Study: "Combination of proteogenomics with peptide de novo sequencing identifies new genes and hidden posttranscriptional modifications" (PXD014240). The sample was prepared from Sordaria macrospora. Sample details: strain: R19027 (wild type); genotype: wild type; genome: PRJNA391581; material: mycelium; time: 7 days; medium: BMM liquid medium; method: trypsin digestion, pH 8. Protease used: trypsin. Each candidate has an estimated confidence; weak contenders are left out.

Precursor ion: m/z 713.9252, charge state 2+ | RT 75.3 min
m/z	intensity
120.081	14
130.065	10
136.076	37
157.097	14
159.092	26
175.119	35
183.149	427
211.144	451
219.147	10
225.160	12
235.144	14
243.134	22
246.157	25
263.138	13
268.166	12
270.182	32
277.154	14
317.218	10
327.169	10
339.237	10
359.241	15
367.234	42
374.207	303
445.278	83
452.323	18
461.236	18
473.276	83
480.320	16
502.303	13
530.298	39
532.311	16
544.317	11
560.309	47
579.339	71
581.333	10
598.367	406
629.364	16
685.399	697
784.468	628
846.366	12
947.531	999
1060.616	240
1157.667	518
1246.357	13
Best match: VGIPLYVSPAALAR (firm)
Share of listed intensity explained: 94%
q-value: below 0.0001
From protein: L-lactate dehydrogenase (cytochrome) (SMACR_00310, A0A8S9A964)
Residues the ladder does not order: V1-G2, P9-A11
What each peak is:
120.081	14	?
130.065	10	?
136.076	37	immonium Y
157.097	14	b2
159.092	26	?
175.119	35	y1
183.149	427	internal IP-CO
211.144	451	internal IP
219.147	10	?
225.160	12	?
235.144	14	internal YV-CO
243.134	22	?
246.157	25	y2
263.138	13	internal YV
268.166	12	internal GIP
270.182	32	b3
277.154	14	internal LY
317.218	10	?
327.169	10	internal SPAA
339.237	10	a4
359.241	15	y3
367.234	42	b4
374.207	303	internal PLY
445.278	83	?
452.323	18	a5
461.236	18	?
473.276	83	internal PLYV
480.320	16	b5
502.303	13	?
530.298	39	?
532.311	16	?
544.317	11	?
560.309	47	internal PLYVS
579.339	71	y11 2+
581.333	10	?
598.367	406	y6
629.364	16	?
685.399	697	y7
784.468	628	y8
846.366	12	?
947.531	999	y9
1060.616	240	y10
1157.667	518	y11
1246.357	13	?